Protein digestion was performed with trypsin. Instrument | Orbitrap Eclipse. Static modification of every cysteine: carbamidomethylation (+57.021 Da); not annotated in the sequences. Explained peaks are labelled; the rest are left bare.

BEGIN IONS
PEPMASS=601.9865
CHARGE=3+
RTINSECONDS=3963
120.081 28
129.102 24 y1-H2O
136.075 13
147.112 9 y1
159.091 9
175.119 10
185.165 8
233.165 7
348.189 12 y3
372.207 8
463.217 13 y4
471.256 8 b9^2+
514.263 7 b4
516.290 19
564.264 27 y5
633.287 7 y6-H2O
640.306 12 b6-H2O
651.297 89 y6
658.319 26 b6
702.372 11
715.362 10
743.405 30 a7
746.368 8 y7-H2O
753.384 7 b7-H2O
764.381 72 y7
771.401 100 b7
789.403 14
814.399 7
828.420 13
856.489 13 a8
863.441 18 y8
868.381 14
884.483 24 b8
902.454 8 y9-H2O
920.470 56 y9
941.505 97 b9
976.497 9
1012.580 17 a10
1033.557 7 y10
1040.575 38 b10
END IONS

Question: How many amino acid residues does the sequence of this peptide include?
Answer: A total of 17 residues.

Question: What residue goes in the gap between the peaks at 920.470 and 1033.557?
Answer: Gap of 113.087 observed, consistent with residue mass 113.084 for leucine or isoleucine (L/I).

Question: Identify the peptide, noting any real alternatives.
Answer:
1. LREDGSLIGVLSTDNSK	99%